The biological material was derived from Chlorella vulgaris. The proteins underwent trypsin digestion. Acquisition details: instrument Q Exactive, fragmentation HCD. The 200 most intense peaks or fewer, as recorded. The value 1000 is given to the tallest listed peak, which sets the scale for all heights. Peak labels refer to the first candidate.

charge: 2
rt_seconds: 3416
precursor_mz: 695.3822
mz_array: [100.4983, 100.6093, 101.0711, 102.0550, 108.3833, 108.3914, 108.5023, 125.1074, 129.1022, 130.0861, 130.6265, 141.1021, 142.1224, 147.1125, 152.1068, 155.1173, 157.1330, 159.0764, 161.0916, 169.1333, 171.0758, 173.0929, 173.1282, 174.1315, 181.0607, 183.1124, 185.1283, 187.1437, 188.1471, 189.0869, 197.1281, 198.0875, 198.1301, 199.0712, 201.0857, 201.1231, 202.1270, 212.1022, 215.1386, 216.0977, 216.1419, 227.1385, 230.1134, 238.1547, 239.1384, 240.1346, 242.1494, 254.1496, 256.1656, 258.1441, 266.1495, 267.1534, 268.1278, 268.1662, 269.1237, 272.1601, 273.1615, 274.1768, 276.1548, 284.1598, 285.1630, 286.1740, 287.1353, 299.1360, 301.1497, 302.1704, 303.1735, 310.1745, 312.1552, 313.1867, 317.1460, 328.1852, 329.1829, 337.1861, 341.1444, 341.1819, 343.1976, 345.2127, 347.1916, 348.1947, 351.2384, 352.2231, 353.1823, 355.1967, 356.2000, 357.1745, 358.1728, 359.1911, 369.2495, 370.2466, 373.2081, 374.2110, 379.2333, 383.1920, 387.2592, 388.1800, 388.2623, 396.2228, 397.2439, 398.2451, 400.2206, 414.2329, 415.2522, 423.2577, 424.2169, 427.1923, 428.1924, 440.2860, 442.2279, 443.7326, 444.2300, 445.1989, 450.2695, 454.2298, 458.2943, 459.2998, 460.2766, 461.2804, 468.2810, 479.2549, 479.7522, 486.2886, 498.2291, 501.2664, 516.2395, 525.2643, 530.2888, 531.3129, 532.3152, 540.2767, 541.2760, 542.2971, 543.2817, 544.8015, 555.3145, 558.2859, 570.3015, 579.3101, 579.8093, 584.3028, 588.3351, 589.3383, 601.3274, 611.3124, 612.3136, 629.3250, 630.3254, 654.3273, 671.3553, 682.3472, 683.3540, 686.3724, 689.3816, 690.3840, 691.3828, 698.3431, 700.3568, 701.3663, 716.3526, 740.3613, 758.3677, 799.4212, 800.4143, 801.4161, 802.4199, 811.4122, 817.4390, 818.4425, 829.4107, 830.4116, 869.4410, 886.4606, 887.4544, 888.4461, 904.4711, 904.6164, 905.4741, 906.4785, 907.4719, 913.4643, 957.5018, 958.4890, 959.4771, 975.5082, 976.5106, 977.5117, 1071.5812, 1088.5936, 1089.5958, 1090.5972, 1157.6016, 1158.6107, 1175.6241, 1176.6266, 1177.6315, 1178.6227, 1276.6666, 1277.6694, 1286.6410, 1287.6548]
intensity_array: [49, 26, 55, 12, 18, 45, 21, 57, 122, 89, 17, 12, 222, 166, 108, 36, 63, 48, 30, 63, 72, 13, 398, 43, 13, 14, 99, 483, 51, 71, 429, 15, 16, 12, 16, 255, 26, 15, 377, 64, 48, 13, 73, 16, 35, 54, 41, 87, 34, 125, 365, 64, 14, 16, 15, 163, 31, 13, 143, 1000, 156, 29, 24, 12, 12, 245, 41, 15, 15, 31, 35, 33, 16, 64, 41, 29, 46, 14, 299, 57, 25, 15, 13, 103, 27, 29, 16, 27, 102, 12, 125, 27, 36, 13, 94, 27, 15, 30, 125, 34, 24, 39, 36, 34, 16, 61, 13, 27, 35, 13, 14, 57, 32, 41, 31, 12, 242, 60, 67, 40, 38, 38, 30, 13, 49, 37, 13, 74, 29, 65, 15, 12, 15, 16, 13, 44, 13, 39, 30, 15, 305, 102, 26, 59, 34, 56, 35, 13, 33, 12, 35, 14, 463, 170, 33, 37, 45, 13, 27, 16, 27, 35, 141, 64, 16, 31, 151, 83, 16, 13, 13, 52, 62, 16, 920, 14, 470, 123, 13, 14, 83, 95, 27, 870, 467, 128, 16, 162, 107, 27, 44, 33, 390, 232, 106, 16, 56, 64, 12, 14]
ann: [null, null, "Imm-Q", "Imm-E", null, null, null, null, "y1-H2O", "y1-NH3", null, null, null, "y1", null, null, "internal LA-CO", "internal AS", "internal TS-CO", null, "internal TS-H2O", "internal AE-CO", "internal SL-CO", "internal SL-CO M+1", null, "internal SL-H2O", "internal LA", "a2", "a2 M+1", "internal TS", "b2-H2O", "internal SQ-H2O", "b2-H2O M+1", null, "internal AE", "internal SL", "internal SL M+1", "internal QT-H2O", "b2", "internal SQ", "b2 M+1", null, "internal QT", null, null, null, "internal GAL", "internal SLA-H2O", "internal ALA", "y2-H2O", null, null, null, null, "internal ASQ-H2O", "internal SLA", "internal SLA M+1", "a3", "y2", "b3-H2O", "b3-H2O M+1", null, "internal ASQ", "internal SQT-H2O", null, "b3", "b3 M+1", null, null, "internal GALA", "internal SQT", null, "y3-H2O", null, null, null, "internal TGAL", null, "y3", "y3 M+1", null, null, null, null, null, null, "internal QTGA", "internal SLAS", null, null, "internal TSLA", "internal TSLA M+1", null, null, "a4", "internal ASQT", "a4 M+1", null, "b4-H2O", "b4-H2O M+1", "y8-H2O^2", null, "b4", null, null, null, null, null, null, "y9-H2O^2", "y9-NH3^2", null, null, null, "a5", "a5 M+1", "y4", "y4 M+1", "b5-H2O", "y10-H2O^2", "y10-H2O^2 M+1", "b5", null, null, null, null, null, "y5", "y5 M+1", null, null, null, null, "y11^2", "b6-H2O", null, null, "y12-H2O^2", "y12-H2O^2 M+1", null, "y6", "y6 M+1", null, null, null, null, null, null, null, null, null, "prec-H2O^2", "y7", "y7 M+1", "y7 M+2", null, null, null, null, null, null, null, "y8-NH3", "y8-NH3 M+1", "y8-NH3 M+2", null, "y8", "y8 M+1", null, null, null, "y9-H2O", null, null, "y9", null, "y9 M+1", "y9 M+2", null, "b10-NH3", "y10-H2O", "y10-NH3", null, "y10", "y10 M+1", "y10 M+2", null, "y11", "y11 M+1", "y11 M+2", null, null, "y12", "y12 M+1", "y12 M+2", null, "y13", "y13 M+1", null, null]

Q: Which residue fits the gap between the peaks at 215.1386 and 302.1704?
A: The peaks are 87.0318 apart, matching serine (S) with residue mass 87.0320.

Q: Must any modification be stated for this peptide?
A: No.

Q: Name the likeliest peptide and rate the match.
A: LTSLASQTGALAEK
Certainty: 99%

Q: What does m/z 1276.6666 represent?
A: Ion y13 is the peak at m/z 1276.6666: the last 13 residues (TSLASQTGALAEK), charge 1+.